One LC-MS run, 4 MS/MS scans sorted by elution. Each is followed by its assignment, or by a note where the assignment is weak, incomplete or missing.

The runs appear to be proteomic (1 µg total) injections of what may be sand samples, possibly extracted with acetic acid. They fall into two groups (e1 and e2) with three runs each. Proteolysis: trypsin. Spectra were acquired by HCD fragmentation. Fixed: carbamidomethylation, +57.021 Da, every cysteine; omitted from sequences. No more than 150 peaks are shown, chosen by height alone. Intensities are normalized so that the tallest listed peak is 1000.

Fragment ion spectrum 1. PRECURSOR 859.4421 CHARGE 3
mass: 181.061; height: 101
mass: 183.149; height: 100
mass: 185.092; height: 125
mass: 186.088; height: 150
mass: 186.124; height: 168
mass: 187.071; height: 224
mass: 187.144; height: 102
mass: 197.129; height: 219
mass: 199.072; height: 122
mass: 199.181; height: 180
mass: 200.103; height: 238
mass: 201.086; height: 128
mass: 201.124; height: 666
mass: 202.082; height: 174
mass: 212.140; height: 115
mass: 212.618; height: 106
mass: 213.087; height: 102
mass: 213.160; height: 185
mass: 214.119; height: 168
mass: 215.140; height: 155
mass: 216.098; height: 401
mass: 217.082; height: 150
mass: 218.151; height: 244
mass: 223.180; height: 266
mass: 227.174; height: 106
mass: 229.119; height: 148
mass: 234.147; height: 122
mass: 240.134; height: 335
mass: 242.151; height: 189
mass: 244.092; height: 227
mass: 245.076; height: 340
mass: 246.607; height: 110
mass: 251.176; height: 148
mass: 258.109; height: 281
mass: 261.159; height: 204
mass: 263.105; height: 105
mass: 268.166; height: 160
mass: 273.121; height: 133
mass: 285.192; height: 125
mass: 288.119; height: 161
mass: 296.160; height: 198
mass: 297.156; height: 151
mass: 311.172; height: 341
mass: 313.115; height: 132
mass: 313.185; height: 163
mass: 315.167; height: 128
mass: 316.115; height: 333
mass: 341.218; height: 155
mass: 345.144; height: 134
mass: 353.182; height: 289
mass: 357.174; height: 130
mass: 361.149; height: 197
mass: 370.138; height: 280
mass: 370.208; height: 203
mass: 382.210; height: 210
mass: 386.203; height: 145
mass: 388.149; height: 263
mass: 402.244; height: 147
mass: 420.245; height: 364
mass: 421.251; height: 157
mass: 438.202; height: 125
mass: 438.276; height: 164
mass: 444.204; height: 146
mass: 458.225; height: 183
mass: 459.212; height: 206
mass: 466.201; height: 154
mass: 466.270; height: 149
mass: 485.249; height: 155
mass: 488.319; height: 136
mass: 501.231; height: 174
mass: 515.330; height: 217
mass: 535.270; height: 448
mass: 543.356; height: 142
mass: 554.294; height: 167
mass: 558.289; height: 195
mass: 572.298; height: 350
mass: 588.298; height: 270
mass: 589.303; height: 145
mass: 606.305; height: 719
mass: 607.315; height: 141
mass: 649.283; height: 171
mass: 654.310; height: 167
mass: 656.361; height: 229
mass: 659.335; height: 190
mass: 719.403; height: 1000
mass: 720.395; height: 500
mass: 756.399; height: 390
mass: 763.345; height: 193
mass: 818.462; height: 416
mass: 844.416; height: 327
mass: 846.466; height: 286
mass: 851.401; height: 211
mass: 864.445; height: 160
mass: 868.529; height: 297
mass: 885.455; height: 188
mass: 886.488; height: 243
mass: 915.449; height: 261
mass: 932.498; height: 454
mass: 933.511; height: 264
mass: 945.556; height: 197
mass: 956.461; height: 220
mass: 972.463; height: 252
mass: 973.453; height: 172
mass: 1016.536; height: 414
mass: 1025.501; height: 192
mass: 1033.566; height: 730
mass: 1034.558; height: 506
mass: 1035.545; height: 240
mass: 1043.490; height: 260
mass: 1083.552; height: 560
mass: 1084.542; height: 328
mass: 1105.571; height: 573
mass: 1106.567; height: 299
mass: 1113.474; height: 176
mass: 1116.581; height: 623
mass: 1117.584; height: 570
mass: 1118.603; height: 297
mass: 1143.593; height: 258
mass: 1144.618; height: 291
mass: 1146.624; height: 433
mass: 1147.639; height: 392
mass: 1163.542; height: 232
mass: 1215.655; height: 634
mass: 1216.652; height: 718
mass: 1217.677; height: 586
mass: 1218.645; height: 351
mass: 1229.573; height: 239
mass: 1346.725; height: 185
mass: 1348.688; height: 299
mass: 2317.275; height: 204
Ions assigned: 200.103 -> b2 | 201.124 -> y2-NH3 | 218.151 -> y2 | 242.151 -> internal-ALG | 258.109 -> internal-AAD | 285.192 -> a3 | 288.119 -> internal-SEA | 296.160 -> b3-NH3 | 297.156 -> internal-TNV-H2O | 313.185 -> b3 | 315.167 -> internal-TNV | 316.115 -> internal-ADE | 353.182 -> b4-NH3 | 370.208 -> b4 | 420.245 -> y4 | 421.251 -> y4 iso1 | 466.270 -> b5-NH3 | 535.270 -> y5 | 588.298 -> y6-H2O | 589.303 -> y6-H2O iso1 | 606.305 -> y6 | 719.403 -> y7 | 756.399 -> b8 | 818.462 -> y8 | 932.498 -> y9 | 972.463 -> b10 | 1016.536 -> y10-NH3 | 1025.501 -> b11-H2O | 1033.566 -> y10 | 1043.490 -> b11 | 1146.624 -> y11 | 1217.677 -> y12 | 1229.573 -> b13 | 1346.725 -> y13
Peptide: QALGLSGESEAADEALTNVLADTTAK via the M+1 peak
P(correct): 90%
Elemental formula: C107H179N29O44
Explained intensity: 33%
Bond coverage: 17 of 25
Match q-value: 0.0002

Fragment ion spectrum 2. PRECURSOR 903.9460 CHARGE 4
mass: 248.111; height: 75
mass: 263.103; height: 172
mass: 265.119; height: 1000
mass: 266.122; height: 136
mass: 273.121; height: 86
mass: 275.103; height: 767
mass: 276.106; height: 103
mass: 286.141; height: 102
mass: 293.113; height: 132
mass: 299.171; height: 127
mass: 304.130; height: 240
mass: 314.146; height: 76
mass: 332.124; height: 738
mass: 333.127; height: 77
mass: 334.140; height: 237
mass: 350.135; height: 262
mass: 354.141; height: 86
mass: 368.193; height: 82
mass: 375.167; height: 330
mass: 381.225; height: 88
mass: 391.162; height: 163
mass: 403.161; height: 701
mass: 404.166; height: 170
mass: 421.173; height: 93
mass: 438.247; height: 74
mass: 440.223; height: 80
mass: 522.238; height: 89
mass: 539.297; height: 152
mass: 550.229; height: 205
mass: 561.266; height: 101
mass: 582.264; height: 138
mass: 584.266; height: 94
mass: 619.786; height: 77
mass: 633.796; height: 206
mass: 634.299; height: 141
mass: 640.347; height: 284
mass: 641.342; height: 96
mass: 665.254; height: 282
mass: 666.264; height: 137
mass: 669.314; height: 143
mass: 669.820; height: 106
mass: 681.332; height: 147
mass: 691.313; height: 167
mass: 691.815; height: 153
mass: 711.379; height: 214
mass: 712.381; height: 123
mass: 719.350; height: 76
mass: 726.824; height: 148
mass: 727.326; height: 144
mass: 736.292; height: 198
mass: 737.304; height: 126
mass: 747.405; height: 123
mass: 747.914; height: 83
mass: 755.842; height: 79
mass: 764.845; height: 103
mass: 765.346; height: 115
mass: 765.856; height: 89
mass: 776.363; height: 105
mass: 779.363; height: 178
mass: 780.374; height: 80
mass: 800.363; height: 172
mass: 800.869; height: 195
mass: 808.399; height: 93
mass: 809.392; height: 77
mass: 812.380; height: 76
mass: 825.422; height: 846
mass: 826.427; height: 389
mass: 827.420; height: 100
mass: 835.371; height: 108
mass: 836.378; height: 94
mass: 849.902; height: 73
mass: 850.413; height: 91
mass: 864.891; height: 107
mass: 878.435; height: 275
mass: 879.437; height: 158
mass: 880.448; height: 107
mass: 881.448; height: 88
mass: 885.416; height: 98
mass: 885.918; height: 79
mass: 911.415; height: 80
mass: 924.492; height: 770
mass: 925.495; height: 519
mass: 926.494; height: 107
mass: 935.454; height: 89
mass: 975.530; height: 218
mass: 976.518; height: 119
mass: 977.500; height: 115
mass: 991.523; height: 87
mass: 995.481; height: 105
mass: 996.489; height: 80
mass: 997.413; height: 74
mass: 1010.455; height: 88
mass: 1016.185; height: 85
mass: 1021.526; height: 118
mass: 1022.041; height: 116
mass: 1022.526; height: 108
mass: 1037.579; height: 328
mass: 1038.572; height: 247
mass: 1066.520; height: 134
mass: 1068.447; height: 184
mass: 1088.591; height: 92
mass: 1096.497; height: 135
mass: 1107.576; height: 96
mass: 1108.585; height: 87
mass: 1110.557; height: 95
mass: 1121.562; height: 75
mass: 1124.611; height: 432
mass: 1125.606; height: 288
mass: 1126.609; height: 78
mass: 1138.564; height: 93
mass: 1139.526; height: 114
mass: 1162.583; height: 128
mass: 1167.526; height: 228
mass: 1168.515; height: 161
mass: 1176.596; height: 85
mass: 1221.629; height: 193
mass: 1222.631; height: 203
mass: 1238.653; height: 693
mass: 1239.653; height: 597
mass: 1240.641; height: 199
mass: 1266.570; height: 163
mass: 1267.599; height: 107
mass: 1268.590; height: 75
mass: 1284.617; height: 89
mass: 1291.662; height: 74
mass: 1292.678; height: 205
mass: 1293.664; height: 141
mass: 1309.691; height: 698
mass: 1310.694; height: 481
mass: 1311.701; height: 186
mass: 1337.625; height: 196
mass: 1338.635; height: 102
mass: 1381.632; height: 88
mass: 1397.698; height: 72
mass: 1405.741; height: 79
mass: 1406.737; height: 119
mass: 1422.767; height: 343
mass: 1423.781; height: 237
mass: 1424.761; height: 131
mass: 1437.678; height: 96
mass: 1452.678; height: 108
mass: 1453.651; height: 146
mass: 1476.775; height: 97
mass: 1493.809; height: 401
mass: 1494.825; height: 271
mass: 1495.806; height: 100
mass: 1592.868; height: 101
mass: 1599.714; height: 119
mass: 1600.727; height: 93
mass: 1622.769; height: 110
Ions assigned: 263.103 -> internal-FD | 265.119 -> a2 | 266.122 -> a2 iso1 | 273.121 -> internal-SQG | 275.103 -> b2-H2O | 276.106 -> b2-H2O iso1 | 286.141 -> internal-DAV | 293.113 -> b2 | 299.171 -> internal-LAN | 314.146 -> internal-QGGA | 332.124 -> b3-H2O | 333.127 -> b3-H2O iso1 | 334.140 -> internal-AFD | 350.135 -> b3 | 354.141 -> internal-SEH | 381.225 -> y3 | 391.162 -> internal-GAFD | 403.161 -> b4-H2O | 404.166 -> b4-H2O iso1 | 421.173 -> b4 | 438.247 -> y4 | 539.297 -> y5 | 550.229 -> b5-H2O | 640.347 -> y6 | 665.254 -> b6-H2O | 711.379 -> y7 | 712.381 -> y7 iso1 | 736.292 -> b7-H2O | 747.405 -> y15²⁺ | 808.399 -> y8-NH3 | 825.422 -> y8 | 826.427 -> y8 iso1 | 835.371 -> b8-H2O | 836.378 -> b8-H2O iso1 | 924.492 -> y9 | 925.495 -> y9 iso1 | 926.494 -> y9 iso2 | 1010.455 -> b20²⁺ | 1037.579 -> y10 | 1107.576 -> y11-NH3 | 1108.585 -> y11-NH3 iso1 | 1124.611 -> y11 | 1125.606 -> y11 iso1 | 1126.609 -> y11 iso2 | 1221.629 -> y12-NH3 | 1222.631 -> y25²⁺ | 1238.653 -> y12 | 1239.653 -> y12 iso1 | 1291.662 -> y13-H2O | 1292.678 -> y13-NH3 | 1309.691 -> y13 | 1310.694 -> y13 iso1 | 1311.701 -> y13 iso2 | 1405.741 -> y14-NH3 | 1406.737 -> y14-NH3 iso1 | 1422.767 -> y14 | 1423.781 -> y14 iso1 | 1476.775 -> y15-NH3 | 1493.809 -> y15 | 1494.825 -> y15 iso1 | 1592.868 -> y16
Peptide: EYGAFDAVVSEHWSQGGAGAVALANSLVNATTGHPK via the M+1 peak
P(correct): 90%
Elemental formula: C159H239N45O52
Explained intensity: 60%
Bond coverage: 18 of 35
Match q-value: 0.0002

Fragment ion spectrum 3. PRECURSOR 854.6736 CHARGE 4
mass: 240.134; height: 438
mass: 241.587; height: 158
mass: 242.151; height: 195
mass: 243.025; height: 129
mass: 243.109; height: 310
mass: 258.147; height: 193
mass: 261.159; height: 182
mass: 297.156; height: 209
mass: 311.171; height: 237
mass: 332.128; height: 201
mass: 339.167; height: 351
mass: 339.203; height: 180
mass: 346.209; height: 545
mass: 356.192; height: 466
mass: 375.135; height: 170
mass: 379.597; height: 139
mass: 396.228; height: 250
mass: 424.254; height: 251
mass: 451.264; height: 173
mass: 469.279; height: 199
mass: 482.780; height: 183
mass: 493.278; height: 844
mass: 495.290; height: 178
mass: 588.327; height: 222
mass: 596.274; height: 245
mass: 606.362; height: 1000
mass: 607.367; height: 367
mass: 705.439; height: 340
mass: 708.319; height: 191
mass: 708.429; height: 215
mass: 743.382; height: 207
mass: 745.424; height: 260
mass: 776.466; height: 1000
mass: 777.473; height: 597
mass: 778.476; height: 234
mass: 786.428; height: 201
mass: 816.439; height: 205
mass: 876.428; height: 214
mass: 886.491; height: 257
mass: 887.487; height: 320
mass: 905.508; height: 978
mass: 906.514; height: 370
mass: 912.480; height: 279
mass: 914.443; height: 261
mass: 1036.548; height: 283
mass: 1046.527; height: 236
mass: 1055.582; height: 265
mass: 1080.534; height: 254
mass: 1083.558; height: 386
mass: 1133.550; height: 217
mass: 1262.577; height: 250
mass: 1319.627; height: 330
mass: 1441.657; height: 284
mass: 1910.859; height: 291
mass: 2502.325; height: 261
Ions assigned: 242.151 -> internal-LQ | 243.109 -> b2 | 258.147 -> y2-NH3 | 261.159 -> internal-LF | 332.128 -> internal-MEA | 339.167 -> b3-NH3 | 346.209 -> y3 | 356.192 -> b3 | 375.135 -> internal-NME | 451.264 -> b4-H2O | 469.279 -> b4 | 493.278 -> y4 | 606.362 -> y5 | 607.367 -> y5 iso1 | 705.439 -> y6 | 776.466 -> y7 | 777.473 -> y7 iso1 | 778.476 -> y7 iso2 | 887.487 -> y8-H2O | 905.508 -> y8 | 906.514 -> y8 iso1 | 1036.548 -> y9
Peptide: QNLLQSVLWDQHLAGSMDNGGNMEAVLFAQK via the M+1 peak
P(correct): 80%
Close rivals: QNLLQSVLWDQHLAGSMDN(deam)GGNMEAVLFAQK, probability 10%

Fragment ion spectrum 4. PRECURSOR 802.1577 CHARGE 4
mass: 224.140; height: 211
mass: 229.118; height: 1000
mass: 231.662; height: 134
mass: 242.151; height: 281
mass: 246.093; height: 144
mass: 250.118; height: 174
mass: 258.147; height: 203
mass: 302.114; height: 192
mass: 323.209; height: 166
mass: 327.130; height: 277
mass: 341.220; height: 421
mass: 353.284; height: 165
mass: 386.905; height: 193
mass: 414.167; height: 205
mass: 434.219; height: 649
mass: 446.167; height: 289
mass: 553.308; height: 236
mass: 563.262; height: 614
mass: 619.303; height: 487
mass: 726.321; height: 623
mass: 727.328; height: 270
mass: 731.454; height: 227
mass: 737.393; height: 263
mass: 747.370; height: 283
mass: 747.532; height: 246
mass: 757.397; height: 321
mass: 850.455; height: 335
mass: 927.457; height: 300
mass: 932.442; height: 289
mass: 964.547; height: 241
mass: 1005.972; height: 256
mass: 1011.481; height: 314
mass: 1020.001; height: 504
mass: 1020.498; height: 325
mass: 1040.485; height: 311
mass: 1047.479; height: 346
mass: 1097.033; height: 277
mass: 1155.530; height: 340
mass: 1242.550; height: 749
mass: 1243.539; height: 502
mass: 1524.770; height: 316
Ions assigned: 229.118 -> b2 | 258.147 -> internal-ISG | 327.130 -> internal-PND | 434.219 -> y4 | 446.167 -> internal-SGWD | 563.262 -> y5 | 726.321 -> y6 | 727.328 -> y6 iso1 | 1040.485 -> y9 | 1242.550 -> y11
Peptide: DIVPILSPNDLIISGWDISDSNLYEAMGR via the M+2 peak
P(correct): 85%
Elemental formula: C142H223N35O47S
Explained intensity: 36%
Bond coverage: 6 of 28
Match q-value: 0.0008